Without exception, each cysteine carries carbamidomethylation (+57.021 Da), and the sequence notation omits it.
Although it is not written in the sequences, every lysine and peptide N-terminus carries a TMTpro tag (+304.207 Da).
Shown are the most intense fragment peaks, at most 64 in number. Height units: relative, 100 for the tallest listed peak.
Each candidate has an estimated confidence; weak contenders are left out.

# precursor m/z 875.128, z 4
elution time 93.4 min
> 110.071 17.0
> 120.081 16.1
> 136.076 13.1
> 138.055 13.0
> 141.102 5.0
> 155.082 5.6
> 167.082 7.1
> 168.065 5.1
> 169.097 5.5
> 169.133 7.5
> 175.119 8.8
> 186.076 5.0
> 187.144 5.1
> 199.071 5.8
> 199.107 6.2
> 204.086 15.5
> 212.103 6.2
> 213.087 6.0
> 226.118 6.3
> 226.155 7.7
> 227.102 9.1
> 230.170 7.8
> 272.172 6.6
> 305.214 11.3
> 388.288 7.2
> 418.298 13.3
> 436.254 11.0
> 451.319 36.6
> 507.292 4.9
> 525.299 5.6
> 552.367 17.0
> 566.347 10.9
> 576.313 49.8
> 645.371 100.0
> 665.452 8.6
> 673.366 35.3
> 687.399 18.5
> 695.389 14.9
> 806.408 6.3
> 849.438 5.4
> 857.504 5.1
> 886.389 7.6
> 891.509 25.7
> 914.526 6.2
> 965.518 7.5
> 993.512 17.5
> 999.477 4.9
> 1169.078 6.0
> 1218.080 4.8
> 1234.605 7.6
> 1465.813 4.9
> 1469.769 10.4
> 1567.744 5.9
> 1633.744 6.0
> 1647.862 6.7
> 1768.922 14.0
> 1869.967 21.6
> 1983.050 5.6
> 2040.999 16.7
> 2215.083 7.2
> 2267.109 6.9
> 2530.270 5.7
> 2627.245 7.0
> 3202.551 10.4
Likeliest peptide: MAS[Phospho]PPPSGPPS[Phospho]AAHT[Phospho]PFHQS[Phospho]PVEDK, low, 40%; else MAS[Phospho]PPPS[Phospho]GPPSAAHT[Phospho]PFHQS[Phospho]PVEDK, very low, 35%; else MAS[Phospho]PPPS[Phospho]GPPS[Phospho]AAHTPFHQS[Phospho]PVEDK, very low, 10%
Same sequence; the site is what is uncertain.
Precursor neutral mass: 3496.483 Da
Peak labels (top candidate):
m/z 110.071: immonium H
m/z 120.081: immonium F
m/z 305.214: whole tag
m/z 436.254: b1
m/z 451.319: y1
m/z 507.292: b2
m/z 566.347: y2
m/z 576.313: b3-H3PO4
m/z 673.366: b4-H3PO4
m/z 695.389: y3
m/z 891.509: y5
m/z 1469.769: y10-H3PO4
m/z 1567.744: y10

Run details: Organism(s): Rattus norvegicus. Experimental condition: material: hippocampus; time: young adult (8 weeks old at start); extract: phosphopeptide enrichment; tmt mix: ethanol gavage and water gavage rats; fraction: 3. Proteolysis: trypsin. Spectra from Q Exactive HF.